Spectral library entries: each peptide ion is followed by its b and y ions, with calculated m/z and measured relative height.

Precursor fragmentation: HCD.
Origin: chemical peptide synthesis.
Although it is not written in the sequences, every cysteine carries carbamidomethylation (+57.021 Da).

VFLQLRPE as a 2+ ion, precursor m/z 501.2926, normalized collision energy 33
{245.113, 14} [y2]
{247.144, 35} [b2]
{321.682, 1} [y5++]
{360.228, 3} [b3]
{378.224, 4} [y6++]
{401.214, 9} [y3]
{451.758, 1} [y7++]
{488.287, 1} [b4]
{514.298, 34} [y4]
{642.357, 57} [y5]
{755.441, 100} [y6]
{757.472, 6} [b6]
{902.509, 22} [y7]

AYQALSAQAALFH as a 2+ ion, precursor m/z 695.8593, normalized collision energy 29
{156.077, 48} [y1]
{235.108, 28} [b2]
{303.145, 40} [y2]
{363.166, 80} [b3]
{416.229, 22} [y3]
{434.203, 68} [b4]
{479.261, 5} [y9++]
{487.266, 22} [y4]
{547.287, 13} [b5]
{558.303, 23} [y5]
{578.809, 6} [y11++]
{634.320, 9} [b6]
{660.341, 1} [y12++]
{686.362, 19} [y6]
{705.357, 3} [b7]
{757.399, 60} [y7]
{844.431, 100} [y8]
{957.515, 42} [y9]
{975.489, 2} [b10]
{1028.552, 46} [y10]
{1156.611, 5} [y11]
{1235.642, 2} [b12]

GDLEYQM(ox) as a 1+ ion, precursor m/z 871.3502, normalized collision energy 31
{166.053, 38} [y1]
{173.056, 4} [b2]
{286.140, 58} [b3]
{294.112, 100} [y2]
{415.182, 67} [b4]
{457.175, 74} [y3]
{578.246, 26} [b5]
{586.218, 3} [y4]
{699.302, 3} [y5]
{706.304, 7} [b6]

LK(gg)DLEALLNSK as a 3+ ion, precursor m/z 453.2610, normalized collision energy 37
{147.113, 17} [y1]
{231.140, 1} [y4++]
{234.145, 59} [y2]
{236.132, 2} [b3++]
{287.682, 3} [y5++]
{348.188, 75} [y3]
{356.229, 9} [b2]
{461.272, 100} [y4]
{471.256, 42} [b3]
{574.356, 41} [y5]
{584.340, 17} [b4]
{645.393, 32} [y6]
{713.383, 12} [b5]
{774.436, 6} [y7]
{784.420, 10} [b6]
{887.520, 2} [y8]

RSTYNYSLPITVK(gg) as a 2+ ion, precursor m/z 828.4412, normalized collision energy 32
{261.156, 100} [y1]
{360.224, 42} [y2]
{436.698, 2} [b7++]
{461.272, 24} [y3]
{508.251, 2} [b4]
{541.767, 4} [b9++]
{574.356, 2} [y4]
{622.294, 5} [b5]
{648.833, 2} [b11++]
{671.409, 25} [y5]
{784.493, 2} [y6]
{785.358, 6} [b6]
{872.390, 18} [b7]
{985.474, 93} [b8]
{1082.526, 3} [b9]
{1195.611, 30} [b10]
{1296.658, 24} [b11]
{1395.727, 16} [b12]
{1412.742, 5} [y11]

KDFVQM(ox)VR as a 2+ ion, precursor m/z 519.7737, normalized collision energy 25
{175.119, 13} [y1]
{244.129, 36} [b2]
{274.187, 5} [y2]
{383.184, 2} [b6++]
{391.198, 14} [b3]
{398.213, 3} [y6++]
{421.223, 9} [y3]
{455.726, 2} [y7++]
{490.266, 15} [b4]
{549.281, 51} [y4]
{618.325, 4} [b5]
{648.350, 30} [y5]
{765.360, 2} [b6]
{795.418, 60} [y6]
{864.428, 5} [b7]
{910.445, 100} [y7]

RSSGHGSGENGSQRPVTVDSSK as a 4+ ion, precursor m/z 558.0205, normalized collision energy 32
{147.113, 30} [y1]
{234.145, 26} [y2]
{263.130, 100} [b5++]
{291.641, 61} [b6++]
{321.177, 74} [y3]
{335.157, 39} [b7++]
{363.668, 30} [b8++]
{388.194, 78} [b4]
{428.189, 35} [b9++]
{436.204, 13} [y4]
{466.547, 13} [b14+++]
{485.210, 26} [b10++]
{513.721, 13} [b11++]
{525.253, 22} [b5]
{557.237, 22} [b12++]
{565.603, 30} [b17+++]
{598.626, 9} [b18+++]
{630.831, 17} [y12++]
{636.320, 9} [y6]
{636.968, 87} [b19+++]
{665.979, 13} [b20+++]
{687.852, 43} [y13++]
{699.317, 13} [b14++]
{752.374, 13} [y14++]
{780.884, 48} [y15++]
{824.400, 43} [y16++]
{832.441, 17} [y8]
{847.901, 17} [b17++]
{852.911, 74} [y17++]
{897.435, 9} [b18++]
{954.949, 17} [b19++]

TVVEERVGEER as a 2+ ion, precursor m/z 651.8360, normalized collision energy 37
{175.119, 100} [y1]
{201.123, 82} [b2]
{300.192, 9} [b3]
{304.162, 56} [y2]
{373.201, 29} [y6++]
{429.234, 3} [b4]
{437.723, 62} [y7++]
{490.226, 26} [y4]
{502.244, 6} [y8++]
{551.778, 12} [y9++]
{589.294, 32} [y5]
{601.312, 6} [y10++]
{714.378, 12} [b6]
{870.468, 6} [b8]
{999.511, 35} [b9]
{1102.549, 6} [y9]
{1128.553, 29} [b10]

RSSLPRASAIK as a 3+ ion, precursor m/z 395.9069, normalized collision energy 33
{147.113, 27} [y1]
{260.197, 2} [y2]
{331.172, 6} [b3]
{349.209, 6} [b6++]
{384.727, 2} [b7++]
{428.243, 33} [b8++]
{444.257, 10} [b4]
{463.762, 100} [b9++]
{489.303, 2} [y5]
{520.304, 21} [b10++]
{855.480, 4} [b8]
{926.517, 4} [b9]

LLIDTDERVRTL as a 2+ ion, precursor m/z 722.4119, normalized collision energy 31
{132.102, 2} [y1]
{227.175, 28} [b2]
{233.150, 3} [y2]
{340.259, 3} [b3]
{387.235, 56} [y6++]
{389.251, 4} [y3]
{444.749, 2} [y7++]
{455.286, 2} [b4]
{488.319, 3} [y4]
{495.272, 75} [y8++]
{552.786, 8} [y9++]
{606.341, 16} [b10++]
{609.328, 9} [y10++]
{644.420, 6} [y5]
{656.865, 7} [b11++]
{665.870, 100} [y11++]
{671.361, 5} [b6]
{773.463, 13} [y6]
{800.404, 2} [b7]
{888.490, 2} [y7]
{989.537, 2} [y8]
{1217.648, 2} [y10]